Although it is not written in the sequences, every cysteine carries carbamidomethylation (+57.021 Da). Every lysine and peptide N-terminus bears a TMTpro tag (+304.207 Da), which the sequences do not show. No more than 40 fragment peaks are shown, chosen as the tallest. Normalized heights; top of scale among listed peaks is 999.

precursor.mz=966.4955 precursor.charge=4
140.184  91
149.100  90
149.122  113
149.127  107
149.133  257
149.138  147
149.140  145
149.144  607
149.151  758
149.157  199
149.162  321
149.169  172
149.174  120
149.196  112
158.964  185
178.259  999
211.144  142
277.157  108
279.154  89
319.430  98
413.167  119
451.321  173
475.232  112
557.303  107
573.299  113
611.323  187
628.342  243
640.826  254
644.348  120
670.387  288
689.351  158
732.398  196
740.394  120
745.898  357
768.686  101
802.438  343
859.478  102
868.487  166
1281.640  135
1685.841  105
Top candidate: DHLPTPGEEPLILM[Oxidation]CGPPPMIQFACLPNLER
How sure: 0.60
Competing matches: DHLPTPGEEPLILMCGPPPM[Oxidation]IQFACLPNLER 0.30
The doubt is over which residue is modified.
Organism: Mus musculus
Neutral mass: 3861.953 Da
What each peak is (first sequence): 279.154 b2++; 413.167 internal PGEE; 557.303 b2+; 611.323 y5-NH3+; 628.342 y5+; 640.826 b9++; 670.387 b3+; 689.351 b10++; 745.898 b11++; 802.438 b12++; 868.487 b5+; 1685.841 y14+

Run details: The sample derives from Mus musculus. The digest was prepared with trypsin. The spectra come from Orbitrap Fusion Lumos, and fragmentation was by HCD.